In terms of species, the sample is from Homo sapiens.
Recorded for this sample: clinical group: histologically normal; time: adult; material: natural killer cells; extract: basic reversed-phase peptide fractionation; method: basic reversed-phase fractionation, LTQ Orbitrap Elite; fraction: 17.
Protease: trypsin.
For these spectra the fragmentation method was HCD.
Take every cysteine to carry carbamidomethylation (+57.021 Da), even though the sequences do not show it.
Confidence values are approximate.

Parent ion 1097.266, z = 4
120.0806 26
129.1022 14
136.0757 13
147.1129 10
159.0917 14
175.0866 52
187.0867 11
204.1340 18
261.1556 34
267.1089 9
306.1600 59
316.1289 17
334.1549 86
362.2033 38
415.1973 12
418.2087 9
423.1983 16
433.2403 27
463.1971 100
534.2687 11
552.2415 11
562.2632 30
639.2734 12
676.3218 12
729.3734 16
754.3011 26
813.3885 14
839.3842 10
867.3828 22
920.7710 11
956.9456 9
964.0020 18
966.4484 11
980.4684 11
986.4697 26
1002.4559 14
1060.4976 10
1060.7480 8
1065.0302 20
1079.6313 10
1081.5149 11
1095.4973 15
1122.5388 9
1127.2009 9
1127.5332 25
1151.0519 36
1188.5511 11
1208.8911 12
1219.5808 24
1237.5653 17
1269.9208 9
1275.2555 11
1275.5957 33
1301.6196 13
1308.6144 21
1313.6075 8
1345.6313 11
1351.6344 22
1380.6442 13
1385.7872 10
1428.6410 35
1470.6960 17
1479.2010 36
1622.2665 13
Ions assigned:
463.1971  b3
334.1549  b2
306.1600  a2
362.2033  y4
1151.0519  y21 2+
1479.2010  y27 2+
1428.6410  b12
261.1556  y3
1275.5957  b33 3+ isotope
562.2632  b4
433.2403  y5
986.4697  y27 3+
120.0806  F immonium
1127.5332  y31 3+ isotope
1219.5808  y22 2+
1351.6344  y24 2+
1065.0302  y19 2+
964.0020  y17 2+
204.1340  y2
316.1289  int(WE)
1470.6960  y27-NH3 2+
1237.5653  y34 3+
423.1983  int(HGID)
729.3734  y13 2+
1095.4973  b29 3+
813.3885  y22 3+
159.0917  W immonium
1002.4559  y9
129.1022  y1-H2O
1301.6196  y12
136.0757  Y immonium
676.3218  y7
415.1973  int(WEV)
1188.5511  y11
1081.5149  y30 3+
1275.2555  b33 3+
534.2687  a4
147.1129  y1
839.3842  y8
1122.5388  y20 2+
267.1089  int(EH)
1127.2009  y31 3+
1313.6075  b11
Putative peptide: FWEVISDEHGIDPTGTYHGDSDLQLDRISVYYNEATGGK selected as M+1
Chance of being right: 90%
Other possibilities: nothing close
Elemental formula: C194H282N50O67 | Share of listed intensity explained: 77% | Backbone bonds with an ion: 27 of 38 | From protein: Tubulin beta chain (TUBB, P07437) | Protein positions: 20-58 | Organism: Homo sapiens | Observed mass: 4385.035 Da (M+1 peak)